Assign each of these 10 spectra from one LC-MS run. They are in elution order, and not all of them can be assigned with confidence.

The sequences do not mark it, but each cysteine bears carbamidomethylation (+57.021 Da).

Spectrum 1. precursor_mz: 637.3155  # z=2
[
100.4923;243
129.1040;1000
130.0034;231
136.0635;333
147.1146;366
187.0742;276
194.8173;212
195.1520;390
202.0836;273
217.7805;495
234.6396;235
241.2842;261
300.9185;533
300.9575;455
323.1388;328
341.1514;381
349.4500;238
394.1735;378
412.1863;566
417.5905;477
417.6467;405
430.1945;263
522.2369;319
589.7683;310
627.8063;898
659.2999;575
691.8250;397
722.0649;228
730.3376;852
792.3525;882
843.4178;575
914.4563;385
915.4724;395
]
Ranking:
1. EGATAIAHGCTGK via the M+1 peak (prob. 99%)
Chemical formula: C51H85N17O19S | Protein: Argininosuccinate synthase (argG, A0AAW9K4D6) | Protein positions: 108-120
Peaks accounted for:
129.1040,y1-H2O
147.1146,y1
187.0742,b2
341.1514,b4-H2O
412.1863,b5-H2O
430.1945,b5
522.2369,y5
627.8063,prec-H2O(2+)
659.2999,y6
730.3376,y7
843.4178,y8
914.4563,y9

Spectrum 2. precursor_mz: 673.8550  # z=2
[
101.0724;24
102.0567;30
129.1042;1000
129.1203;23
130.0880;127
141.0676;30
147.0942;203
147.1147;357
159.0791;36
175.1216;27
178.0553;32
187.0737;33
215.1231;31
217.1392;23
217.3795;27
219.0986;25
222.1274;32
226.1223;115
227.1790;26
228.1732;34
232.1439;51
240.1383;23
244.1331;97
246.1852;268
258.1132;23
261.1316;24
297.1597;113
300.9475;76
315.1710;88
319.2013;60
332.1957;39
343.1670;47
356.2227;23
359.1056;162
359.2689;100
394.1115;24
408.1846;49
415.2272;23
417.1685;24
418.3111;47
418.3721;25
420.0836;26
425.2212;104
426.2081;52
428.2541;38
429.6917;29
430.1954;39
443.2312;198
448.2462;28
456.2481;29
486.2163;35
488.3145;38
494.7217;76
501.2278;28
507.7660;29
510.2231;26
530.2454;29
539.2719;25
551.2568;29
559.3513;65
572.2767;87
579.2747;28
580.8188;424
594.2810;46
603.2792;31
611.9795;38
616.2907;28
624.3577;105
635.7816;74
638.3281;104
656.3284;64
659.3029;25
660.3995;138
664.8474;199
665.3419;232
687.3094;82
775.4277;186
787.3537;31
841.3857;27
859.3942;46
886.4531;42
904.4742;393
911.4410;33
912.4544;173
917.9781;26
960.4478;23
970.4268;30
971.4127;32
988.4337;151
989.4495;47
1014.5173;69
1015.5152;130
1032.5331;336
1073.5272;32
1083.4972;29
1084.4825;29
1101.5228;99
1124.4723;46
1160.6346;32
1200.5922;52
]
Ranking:
1. ADKQEDTAEIVK (prob. 99%)
Chemical formula: C56H95N15O23 | Precursor mass error: +17.0 ppm | Protein: Glycine--tRNA ligase beta subunit (glyS, A0AAW9K0B3) | Protein positions: 61-72
Peaks accounted for:
101.0724,Q immonium
102.0567,E immonium
129.1042,y1-H2O
130.0880,y1-NH3
147.1147,y1
159.0791,a2
187.0737,b2
228.1732,y2-H2O
244.1331,internal DK
246.1852,y2
258.1132,internal QE
297.1597,b3-H2O
315.1710,b3
359.2689,y3
415.2272,internal TAEI
417.1685,internal EDTA
425.2212,b4-H2O
426.2081,b4-NH3
430.1954,b8(2+)
443.2312,b4
488.3145,y4
494.7217,b9(2+)
507.7660,y9-H2O(2+)
551.2568,b10(2+)
559.3513,y5
572.2767,b5
580.8188,y10(2+)
638.3281,y11(2+)
660.3995,y6
664.8474,prec-H2O(2+)
665.3419,prec-NH3(2+)
687.3094,b6
775.4277,y7
841.3857,b8-H2O
859.3942,b8
886.4531,y8-H2O
904.4742,y8
970.4268,b9-H2O
971.4127,b9-NH3
988.4337,b9
1014.5173,y9-H2O
1015.5152,y9-NH3
1032.5331,y9
1073.5272,a10
1083.4972,b10-H2O
1084.4825,b10-NH3
1101.5228,b10
1160.6346,y10
1200.5922,b11

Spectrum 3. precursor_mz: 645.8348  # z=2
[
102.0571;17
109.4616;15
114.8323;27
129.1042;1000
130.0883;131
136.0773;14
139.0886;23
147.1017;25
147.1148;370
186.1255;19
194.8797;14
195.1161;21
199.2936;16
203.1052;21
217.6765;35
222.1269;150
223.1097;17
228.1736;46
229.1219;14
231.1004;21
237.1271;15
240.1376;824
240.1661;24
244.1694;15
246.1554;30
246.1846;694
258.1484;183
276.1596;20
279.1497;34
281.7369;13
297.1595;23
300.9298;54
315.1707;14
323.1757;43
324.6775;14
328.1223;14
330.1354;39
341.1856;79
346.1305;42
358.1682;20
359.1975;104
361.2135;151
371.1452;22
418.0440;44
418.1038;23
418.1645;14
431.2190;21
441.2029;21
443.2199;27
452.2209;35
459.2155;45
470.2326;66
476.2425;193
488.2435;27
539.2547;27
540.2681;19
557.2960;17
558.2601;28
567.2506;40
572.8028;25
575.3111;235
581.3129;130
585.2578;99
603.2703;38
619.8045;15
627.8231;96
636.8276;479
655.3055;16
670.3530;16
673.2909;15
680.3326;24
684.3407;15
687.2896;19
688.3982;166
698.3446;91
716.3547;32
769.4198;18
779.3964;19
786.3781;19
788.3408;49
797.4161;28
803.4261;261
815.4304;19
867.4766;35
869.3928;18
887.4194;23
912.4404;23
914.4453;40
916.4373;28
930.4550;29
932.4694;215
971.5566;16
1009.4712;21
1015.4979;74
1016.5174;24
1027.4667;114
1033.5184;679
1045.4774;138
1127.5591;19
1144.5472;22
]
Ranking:
1. EKTQ[+0.9840]DFHTRK (prob. 65%)
2. KETQ[+0.9840]DFHTRK (prob. 10%)
Peaks accounted for, assuming the first:
102.0571,a1
129.1042,y1-H2O
130.0883,y1-NH3
147.1148,y1
203.1052,internal TQ[+0.9840]-CO
231.1004,internal TQ[+0.9840]
240.1376,b2-H2O
258.1484,b2
341.1856,b3-H2O
346.1305,internal TQ[+0.9840]D
359.1975,b3
470.2326,b4-H2O
488.2435,b4
572.8028,y9-NH3(2+)
581.3129,y9(2+)
585.2578,b5-H2O
603.2703,b5
636.8276,prec-H2O(2+)
688.3982,y5
803.4261,y6
869.3928,b7-H2O
932.4694,y7
1033.5184,y8
1144.5472,b9

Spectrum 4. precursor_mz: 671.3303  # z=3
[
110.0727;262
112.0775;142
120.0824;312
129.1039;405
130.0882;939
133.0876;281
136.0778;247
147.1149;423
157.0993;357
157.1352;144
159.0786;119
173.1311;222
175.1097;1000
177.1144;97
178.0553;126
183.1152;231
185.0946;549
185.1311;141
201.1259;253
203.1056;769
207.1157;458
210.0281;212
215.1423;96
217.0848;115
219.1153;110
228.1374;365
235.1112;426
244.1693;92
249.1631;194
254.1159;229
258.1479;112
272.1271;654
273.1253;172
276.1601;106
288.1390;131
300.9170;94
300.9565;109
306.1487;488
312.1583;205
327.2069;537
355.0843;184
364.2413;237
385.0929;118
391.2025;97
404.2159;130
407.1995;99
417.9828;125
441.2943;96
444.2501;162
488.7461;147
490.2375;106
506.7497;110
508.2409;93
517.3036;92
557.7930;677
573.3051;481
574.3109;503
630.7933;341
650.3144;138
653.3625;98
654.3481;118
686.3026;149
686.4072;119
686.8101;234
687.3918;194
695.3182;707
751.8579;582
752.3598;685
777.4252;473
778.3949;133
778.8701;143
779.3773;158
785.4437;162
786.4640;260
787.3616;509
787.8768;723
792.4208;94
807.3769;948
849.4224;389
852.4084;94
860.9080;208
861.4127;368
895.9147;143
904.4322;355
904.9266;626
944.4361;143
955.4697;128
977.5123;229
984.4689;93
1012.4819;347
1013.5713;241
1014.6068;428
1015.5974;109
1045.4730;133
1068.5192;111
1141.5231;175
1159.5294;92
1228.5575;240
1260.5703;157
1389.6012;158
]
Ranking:
1. TTSFAIETNTHPCTSSQK via the M+2 peak (prob. 90%)
Chemical formula: C83H132N24O32S | Protein: Pyrroline-5-carboxylate reductase (proC, A0AAW9K0K0) | Protein positions: 40-57
Peaks accounted for:
110.0727,H immonium
120.0824,F immonium
129.1039,y1-H2O
130.0882,y1-NH3
147.1149,y1
175.1097,a2
185.0946,b2-H2O
203.1056,b2
258.1479,y2-NH3
272.1271,b3-H2O
288.1390,internal SFA-H2O
306.1487,internal SFA
407.1995,internal TSFA
490.2375,b5-H2O
508.2409,b5
630.7933,y11(2+)
686.3026,y12-H2O(2+)
686.8101,y12-NH3(2+)
695.3182,y12(2+)
751.8579,y13(2+)
752.3598,y13(2+) isotope
778.8701,y14-NH3(2+)
779.3773,y14-NH3(2+) isotope
787.3616,y14(2+)
807.3769,y7
852.4084,y15-NH3(2+)
860.9080,y15(2+)
861.4127,y15(2+) isotope
895.9147,y16-NH3(2+)
904.4322,y16(2+)
904.9266,y16(2+) isotope
944.4361,y8
1045.4730,y9
1141.5231,y10-H2O
1159.5294,y10
1260.5703,y11
1389.6012,y12

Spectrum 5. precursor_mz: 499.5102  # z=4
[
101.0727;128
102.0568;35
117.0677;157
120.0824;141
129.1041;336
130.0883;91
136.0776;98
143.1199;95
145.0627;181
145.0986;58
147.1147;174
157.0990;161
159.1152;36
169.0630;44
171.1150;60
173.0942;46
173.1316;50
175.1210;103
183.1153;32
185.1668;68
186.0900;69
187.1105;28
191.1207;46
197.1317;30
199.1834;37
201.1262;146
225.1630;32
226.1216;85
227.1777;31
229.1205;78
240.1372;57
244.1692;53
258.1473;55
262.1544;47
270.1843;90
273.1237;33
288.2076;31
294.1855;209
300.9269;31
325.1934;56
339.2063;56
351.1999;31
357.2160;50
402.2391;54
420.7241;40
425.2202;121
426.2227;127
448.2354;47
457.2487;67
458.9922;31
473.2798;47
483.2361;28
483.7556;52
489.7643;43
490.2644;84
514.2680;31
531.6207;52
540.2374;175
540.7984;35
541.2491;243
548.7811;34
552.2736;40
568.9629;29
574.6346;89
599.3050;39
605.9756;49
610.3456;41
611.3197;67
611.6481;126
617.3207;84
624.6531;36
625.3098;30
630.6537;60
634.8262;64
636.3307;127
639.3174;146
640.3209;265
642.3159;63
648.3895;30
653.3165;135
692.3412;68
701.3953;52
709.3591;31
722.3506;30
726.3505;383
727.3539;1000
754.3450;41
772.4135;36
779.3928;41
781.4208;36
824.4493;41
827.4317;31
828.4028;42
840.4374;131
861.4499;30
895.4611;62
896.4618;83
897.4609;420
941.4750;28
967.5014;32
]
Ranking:
1. SGQELREDLANKTEEFK via the M+1 peak (prob. 99%)
Chemical formula: C84H136N24O32 | Protein: YtxH domain-containing protein (RAK27_06805, A0AAW9K207) | Protein positions: 29-45
Peaks accounted for:
101.0727,Q immonium
102.0568,E immonium
117.0677,a2
120.0824,F immonium
129.1041,y1-H2O
130.0883,y1-NH3
145.0627,b2
147.1147,y1
273.1237,b3
294.1855,y2
448.2354,y7(2+)
483.7556,y8(2+)
531.6207,y13(3+)
552.2736,y4
574.6346,y14(3+)
617.3207,y15(3+)
636.3307,y16(3+)
653.3165,y5
781.4208,y6
861.4499,y14(2+)
895.4611,y7
896.4618,y7 isotope

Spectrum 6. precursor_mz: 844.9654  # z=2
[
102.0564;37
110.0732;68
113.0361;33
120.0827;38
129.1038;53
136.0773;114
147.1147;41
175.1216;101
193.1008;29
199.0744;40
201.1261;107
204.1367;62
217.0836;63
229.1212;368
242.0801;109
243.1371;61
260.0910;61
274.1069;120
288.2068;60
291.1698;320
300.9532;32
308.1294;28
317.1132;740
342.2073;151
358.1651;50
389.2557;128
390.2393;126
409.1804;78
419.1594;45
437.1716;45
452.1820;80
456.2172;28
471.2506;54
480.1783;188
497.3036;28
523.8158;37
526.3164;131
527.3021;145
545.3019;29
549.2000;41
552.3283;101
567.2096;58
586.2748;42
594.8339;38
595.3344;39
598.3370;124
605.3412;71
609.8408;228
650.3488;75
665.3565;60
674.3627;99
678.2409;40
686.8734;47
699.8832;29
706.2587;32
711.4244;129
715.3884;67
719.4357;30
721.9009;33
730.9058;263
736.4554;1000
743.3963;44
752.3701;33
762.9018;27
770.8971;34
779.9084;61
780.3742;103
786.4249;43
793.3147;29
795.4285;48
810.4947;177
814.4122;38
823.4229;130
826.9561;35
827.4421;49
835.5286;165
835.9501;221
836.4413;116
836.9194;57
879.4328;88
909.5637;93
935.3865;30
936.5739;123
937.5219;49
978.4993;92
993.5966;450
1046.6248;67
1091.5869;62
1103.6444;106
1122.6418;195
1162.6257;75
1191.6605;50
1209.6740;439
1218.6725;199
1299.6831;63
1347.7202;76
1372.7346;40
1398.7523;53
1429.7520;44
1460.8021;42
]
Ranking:
1. VELEN[+0.9840]GHVVLAHVSGK (prob. 99%)
Chemical formula: C74H121N21O24 | Precursor mass error: +15.9 ppm | Protein: Translation initiation factor IF-1 (infA, A0A2R7ZU24) | Protein positions: 24-39
Peaks accounted for:
102.0564,E immonium
110.0732,H immonium
129.1038,y1-H2O
147.1147,y1
201.1261,a2
204.1367,y2
229.1212,b2
243.1371,internal EL
291.1698,y3
342.2073,b3
358.1651,internal LEN[+0.9840]
390.2393,y4
471.2506,b4
523.8158,y10(2+)
527.3021,y5
552.3283,y11(2+)
586.2748,b5
598.3370,y6
609.8408,y12(2+)
650.3488,b12(2+)
665.3565,y13-H2O(2+)
674.3627,y13(2+)
699.8832,b13(2+)
711.4244,y7
721.9009,y14-H2O(2+)
730.9058,y14(2+)
743.3963,b14(2+)
762.9018,b15-H2O(2+)
786.4249,y15-H2O(2+)
795.4285,y15(2+)
810.4947,y8
835.9501,prec-H2O(2+)
836.4413,prec-NH3(2+)
879.4328,b8
909.5637,y9
978.4993,b9
1046.6248,y10
1091.5869,b10
1103.6444,y11
1162.6257,b11
1218.6725,y12
1299.6831,b12
1347.7202,y13
1398.7523,b13
1460.8021,y14

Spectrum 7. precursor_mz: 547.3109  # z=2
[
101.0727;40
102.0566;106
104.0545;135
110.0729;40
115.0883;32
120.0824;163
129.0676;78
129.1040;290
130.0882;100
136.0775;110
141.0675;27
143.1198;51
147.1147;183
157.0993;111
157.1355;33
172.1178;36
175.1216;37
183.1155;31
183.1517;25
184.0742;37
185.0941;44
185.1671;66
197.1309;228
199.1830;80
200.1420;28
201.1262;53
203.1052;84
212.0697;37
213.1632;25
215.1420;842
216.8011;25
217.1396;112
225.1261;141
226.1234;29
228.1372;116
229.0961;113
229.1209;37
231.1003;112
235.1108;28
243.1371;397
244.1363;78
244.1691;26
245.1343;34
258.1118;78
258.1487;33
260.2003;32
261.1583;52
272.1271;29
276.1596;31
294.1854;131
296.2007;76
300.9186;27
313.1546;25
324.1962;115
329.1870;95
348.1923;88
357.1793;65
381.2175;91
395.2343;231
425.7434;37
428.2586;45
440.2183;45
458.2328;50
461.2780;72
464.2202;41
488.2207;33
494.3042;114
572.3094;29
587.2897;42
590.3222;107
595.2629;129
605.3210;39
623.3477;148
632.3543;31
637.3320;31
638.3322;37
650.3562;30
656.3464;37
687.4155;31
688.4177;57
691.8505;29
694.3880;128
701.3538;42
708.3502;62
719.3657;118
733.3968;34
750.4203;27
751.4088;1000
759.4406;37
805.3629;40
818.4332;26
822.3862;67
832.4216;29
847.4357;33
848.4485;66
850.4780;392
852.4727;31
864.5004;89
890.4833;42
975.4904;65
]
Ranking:
1. ELVGAEVTFK via the M+1 peak (prob. 99%)
Chemical formula: C50H81N11O16
Peaks accounted for:
101.0727,internal GA-CO
102.0566,a1
120.0824,F immonium
129.0676,internal GA
129.1040,y1-H2O
130.0882,y1-NH3
147.1147,y1
157.0993,internal VG
183.1155,internal VT-H2O
185.1671,internal LV-CO
201.1262,internal VT
213.1632,internal LV
215.1420,a2
225.1261,b2-H2O
228.1372,internal VGA
229.1209,internal EV
243.1371,b2
258.1118,internal GAE
294.1854,y2
324.1962,b3-H2O
357.1793,internal VGAE
381.2175,b4-H2O
395.2343,y3
425.7434,y8(2+)
494.3042,y4
623.3477,y5
694.3880,y6
733.3968,y7-H2O
751.4088,y7
850.4780,y8

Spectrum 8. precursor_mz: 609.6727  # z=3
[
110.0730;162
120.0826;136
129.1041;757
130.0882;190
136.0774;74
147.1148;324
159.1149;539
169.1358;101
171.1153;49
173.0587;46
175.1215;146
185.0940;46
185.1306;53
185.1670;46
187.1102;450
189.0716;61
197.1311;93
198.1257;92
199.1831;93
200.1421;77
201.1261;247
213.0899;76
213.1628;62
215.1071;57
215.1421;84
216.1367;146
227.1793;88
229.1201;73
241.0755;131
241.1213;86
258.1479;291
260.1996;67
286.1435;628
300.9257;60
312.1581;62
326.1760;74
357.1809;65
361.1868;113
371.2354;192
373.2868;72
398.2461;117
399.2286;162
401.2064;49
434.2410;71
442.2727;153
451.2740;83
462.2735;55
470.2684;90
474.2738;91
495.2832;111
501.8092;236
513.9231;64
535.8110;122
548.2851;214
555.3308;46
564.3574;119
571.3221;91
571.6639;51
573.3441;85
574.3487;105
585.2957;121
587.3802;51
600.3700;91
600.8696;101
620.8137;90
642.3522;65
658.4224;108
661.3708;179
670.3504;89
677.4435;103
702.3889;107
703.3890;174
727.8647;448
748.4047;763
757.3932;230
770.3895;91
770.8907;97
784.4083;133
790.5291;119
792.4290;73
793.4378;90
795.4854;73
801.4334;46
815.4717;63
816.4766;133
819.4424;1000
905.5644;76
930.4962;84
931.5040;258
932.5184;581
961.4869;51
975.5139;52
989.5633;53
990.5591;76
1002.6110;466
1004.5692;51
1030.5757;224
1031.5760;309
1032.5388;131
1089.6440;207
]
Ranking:
1. DRVLASN[+0.9840]FGAHAVDLLK (prob. 98%)
Chemical formula: C81H131N23O25 | Precursor mass error: +15.1 ppm | Protein: ATP-dependent 6-phosphofructokinase (pfkA, A0AAW9JY02) | Protein positions: 260-276
Peaks accounted for:
110.0730,H immonium
120.0826,F immonium
129.1041,y1-H2O
130.0882,y1-NH3
147.1148,y1
260.1996,y2
373.2868,y3
398.2461,y7(2+)
462.2735,y9(2+)
535.8110,y10(2+)
555.3308,b5
585.2957,b11(2+)
587.3802,y5
620.8137,b12(2+)
658.4224,y6
670.3504,b13(2+)
727.8647,b14(2+)
757.3932,b7
784.4083,b15(2+)
795.4854,y7
961.4869,b9

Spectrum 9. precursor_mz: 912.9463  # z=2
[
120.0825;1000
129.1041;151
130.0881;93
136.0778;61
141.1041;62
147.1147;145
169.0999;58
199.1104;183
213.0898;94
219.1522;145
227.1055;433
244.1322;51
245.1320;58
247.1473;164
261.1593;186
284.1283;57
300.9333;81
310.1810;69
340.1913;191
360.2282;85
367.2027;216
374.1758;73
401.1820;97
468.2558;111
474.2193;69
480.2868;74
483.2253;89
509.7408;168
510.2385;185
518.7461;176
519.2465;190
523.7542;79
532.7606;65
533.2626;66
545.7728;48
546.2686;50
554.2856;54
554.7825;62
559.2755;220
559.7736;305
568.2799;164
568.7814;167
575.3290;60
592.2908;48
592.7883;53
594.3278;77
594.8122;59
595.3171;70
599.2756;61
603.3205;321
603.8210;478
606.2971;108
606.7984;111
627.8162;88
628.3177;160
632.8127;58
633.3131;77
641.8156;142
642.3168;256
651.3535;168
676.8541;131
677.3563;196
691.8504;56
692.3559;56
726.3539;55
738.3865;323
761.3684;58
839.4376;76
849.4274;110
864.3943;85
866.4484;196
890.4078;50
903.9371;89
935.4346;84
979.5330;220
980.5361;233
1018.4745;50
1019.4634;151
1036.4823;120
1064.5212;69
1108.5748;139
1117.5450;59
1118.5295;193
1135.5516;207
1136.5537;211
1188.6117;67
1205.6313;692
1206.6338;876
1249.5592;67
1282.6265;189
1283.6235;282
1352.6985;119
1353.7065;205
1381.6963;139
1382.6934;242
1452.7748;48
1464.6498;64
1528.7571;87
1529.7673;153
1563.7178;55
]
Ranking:
1. REDNFVEEVMSQVNK via the M+1 peak (prob. 95%)
Chemical formula: C76H122N22O28S | Protein: Elongation factor Ts (tsf, A0AAW9JZS4) | Protein positions: 279-293
Peaks accounted for:
120.0825,F immonium
129.1041,y1-H2O
130.0881,y1-NH3
147.1147,y1
244.1322,y2-NH3
261.1593,y2
360.2282,y3
401.1820,b3
510.2385,b8(2+)
523.7542,y9-NH3(2+)
559.7736,b9(2+)
575.3290,y5
761.3684,b6
890.4078,b7
903.9371,prec-NH3(2+)
1019.4634,b8
1118.5295,b9
1249.5592,b10
1464.6498,b12
1563.7178,b13

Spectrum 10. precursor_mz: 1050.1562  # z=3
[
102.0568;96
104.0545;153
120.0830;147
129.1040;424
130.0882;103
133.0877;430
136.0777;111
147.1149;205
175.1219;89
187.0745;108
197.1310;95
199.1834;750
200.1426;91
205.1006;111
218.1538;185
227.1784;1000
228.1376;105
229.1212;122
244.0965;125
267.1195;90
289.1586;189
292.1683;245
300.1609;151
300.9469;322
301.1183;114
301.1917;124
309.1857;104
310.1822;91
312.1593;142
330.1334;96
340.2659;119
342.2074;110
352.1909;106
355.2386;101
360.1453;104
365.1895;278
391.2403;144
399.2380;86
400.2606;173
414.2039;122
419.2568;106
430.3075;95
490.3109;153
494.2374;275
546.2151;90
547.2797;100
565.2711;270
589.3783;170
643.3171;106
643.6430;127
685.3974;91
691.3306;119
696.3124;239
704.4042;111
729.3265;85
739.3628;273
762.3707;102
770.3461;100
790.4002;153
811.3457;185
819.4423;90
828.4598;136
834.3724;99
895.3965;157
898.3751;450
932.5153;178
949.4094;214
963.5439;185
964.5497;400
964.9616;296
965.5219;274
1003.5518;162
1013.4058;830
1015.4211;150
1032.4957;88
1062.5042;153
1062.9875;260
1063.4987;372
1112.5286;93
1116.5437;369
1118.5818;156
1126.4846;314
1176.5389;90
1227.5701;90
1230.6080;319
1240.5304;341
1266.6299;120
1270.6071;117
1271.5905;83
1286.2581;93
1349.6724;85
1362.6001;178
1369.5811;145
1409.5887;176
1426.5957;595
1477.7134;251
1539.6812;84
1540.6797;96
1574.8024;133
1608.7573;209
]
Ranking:
1. YKVVVDDIADTEEMLGENLDSDMAEM[+15.9949]AK via the M+1 peak (prob. 99%)
Chemical formula: C131H211N31O52S3 | Protein: Peptide chain release factor 1 (prfA, A0AAW9K1R5) | Protein positions: 51-78
Peaks accounted for:
102.0568,E immonium
104.0545,M immonium
129.1040,y1-H2O
130.0882,y1-NH3
136.0777,Y immonium
147.1149,y1
200.1426,y2-H2O
218.1538,y2
292.1683,b2
300.1609,internal DIA
301.1183,internal GEN
301.1917,y3-CH4SO
330.1334,internal VDD
360.1453,internal TEE
365.1895,y3
391.2403,b3
414.2039,internal LGEN
490.3109,b4
494.2374,y4
565.2711,y5
589.3783,b5
696.3124,y6
704.4042,b6
739.3628,b13(2+)
770.3461,y14(2+)
811.3457,y7
819.4423,b7
834.3724,y8-CH4SO
898.3751,y8
932.5153,b8
1003.5518,b9
1013.4058,y9
1015.4211,y18(2+)
1116.5437,b20-H2O(2+)
1118.5818,b10
1126.4846,y10
1176.5389,y11-CH4SO
1240.5304,y11
1362.6001,y13-CH4SO
1369.5811,y12
1409.5887,y13-NH3
1426.5957,y13
1477.7134,b13
1539.6812,y14
1540.6797,y14 isotope
1608.7573,b14

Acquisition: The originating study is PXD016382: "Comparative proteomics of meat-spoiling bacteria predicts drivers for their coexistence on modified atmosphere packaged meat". Sample details: material: bacterial cells; medium: meat simulation medium; time: exponential growth phase. Enzyme used for proteolysis: trypsin. The instrument was Q Exactive HF-X, and the fragmentation method was HCD.